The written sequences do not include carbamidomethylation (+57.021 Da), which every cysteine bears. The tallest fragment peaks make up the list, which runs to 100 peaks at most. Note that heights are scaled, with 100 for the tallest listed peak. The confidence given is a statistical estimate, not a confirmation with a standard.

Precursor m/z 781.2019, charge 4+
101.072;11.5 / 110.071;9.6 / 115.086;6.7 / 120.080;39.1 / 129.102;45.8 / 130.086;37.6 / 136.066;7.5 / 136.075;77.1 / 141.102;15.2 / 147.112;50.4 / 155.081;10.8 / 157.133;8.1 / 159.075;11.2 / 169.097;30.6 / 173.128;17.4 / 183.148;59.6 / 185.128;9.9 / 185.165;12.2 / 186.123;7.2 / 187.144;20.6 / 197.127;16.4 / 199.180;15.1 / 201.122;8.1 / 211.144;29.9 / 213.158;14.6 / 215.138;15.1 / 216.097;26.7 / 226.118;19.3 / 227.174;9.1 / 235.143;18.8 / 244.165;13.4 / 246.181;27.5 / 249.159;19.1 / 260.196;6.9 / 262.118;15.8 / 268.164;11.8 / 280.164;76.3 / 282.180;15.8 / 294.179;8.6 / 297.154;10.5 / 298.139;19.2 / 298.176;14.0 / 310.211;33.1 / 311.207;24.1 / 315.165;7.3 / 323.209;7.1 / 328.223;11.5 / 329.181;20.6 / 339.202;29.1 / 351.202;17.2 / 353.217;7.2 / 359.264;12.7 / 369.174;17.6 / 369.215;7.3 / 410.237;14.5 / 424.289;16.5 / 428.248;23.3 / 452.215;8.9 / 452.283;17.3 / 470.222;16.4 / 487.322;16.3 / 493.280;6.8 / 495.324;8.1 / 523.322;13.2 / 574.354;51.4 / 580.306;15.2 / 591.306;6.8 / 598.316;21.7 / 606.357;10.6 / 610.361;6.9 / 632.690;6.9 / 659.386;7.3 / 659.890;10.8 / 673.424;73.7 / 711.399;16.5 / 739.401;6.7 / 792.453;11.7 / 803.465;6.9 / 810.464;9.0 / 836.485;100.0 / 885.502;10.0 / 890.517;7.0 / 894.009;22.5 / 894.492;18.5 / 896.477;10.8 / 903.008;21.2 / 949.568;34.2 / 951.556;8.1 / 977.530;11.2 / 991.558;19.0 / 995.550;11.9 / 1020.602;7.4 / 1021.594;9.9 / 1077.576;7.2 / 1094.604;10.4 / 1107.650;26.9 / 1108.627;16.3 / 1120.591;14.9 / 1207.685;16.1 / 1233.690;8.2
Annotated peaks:
y1 +K: 147.112
y2 +V: 246.181
y3 +L: 359.264
y4 +Q: 487.322
y4++: 244.165
y5 +S: 574.354
y6 +V: 673.424
y7 +Y: 836.485
y8 +L: 949.568
y9 +A: 1020.602
y10 +S: 1107.650
y12++ +PL: 659.386
y17++: 894.009
b3 +IGP: 268.164
b4 +A: 339.202
b5 +L: 452.283
b6 +A: 523.322
b10: 896.477
b11 +V: 995.550
b12 +V: 1094.604
b13 +L: 1207.685
b19++: 903.008
y1-H2O: 129.102
y1-NH3: 130.086
y7-NH3++: 410.237
b7-H2O: 606.357
b11-H2O: 977.530
b12-NH3: 1077.576
b14-NH3++: 659.890
b19-NH3++: 894.492
a4: 311.207
a5: 424.289
a6: 495.324
int. PA-CO: 141.102
int. GP: 155.081
int. AL-CO: 157.133
int. TG: 159.075
int. PA: 169.097
int. TV-CO: 173.128
int. PL-CO: 183.148
int. AL: 185.128
int. VL-CO: 185.165
int. TV: 201.122
int. PL: 211.144
int. VL: 213.158
int. NT: 216.097
int. GPA: 226.118
int. PLS-H2O: 280.164
int. PAL: 282.180
int. NTV-H2O: 297.154
int. PAE: 298.139
int. PLS: 298.176
int. NTV: 315.165
int. SQL: 329.181
int. PALA: 353.217
int. PAEA: 369.174
int. VSQL: 428.248
int. PAEAT: 470.222
imm Q: 101.072
imm Y: 136.075
Proposed sequence: IGPALATGNTVVLKPAEATPLSALYVSQLVK 99%
Elemental formula: C143H241N35O42
Calculated mass: 3120.7798 Da
Matched intensity: 73%
Protein: Aldehyde dehydrogenase (NAD(P)(+)) (DASC09_052760, A0AAV5QTT3)
Protein positions: 204-234
Measured neutral mass: 3120.778 Da
Residues the ladder does not order: I1-P3, T7-T10, P15-T19, P20-L21

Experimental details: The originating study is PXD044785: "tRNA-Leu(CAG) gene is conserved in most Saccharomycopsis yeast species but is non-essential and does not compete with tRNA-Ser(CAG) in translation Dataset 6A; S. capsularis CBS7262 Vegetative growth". Species of origin: Saccharomycopsis capsularis. Experimental condition: strain: CBS7262; material: cells; time: vegetative growth, 3 days; medium: YPD agar. The protease here was trypsin. Mass spectrometer: Q Exactive. Fragmentation method: HCD.